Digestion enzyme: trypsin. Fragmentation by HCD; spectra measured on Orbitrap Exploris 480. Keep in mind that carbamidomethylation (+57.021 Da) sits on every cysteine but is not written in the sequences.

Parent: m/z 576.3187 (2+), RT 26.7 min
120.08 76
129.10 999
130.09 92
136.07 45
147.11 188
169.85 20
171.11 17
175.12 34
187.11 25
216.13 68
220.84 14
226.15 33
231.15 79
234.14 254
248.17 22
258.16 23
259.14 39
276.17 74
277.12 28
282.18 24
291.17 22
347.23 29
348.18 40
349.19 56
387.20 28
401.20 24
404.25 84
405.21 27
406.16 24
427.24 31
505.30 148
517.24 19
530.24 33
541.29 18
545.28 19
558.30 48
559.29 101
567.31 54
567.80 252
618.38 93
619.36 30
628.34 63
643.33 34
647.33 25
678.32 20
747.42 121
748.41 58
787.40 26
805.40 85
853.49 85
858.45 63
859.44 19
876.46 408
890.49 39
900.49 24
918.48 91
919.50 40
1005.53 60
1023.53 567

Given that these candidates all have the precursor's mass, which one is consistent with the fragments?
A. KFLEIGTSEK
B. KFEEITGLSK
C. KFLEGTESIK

B - KFEEITGLSK.

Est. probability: 0.99
Assigned peaks:
y1-H2O	129.10
y9	1023.53
y8	876.46
y2	234.14
prec-NH3^2	567.80
y1	147.11
y5	505.30
y7	747.42
y6	618.38
y1-NH3	130.09
b8	918.48
b7	805.40
y4	404.25
Imm-F	120.08
b2	276.17
y2-H2O	216.13
y8-H2O	858.45
b9	1005.53
prec-H2O^2	567.31
b2-NH3	259.14
a8	890.49
y3	347.23
b3-H2O	387.20
b3	405.21
b7-H2O	787.40
b5	647.33
internal EITG	401.20
b8-H2O	900.49
b2-H2O	258.16
a2	248.17
y8-NH3	859.44
internal GL	171.11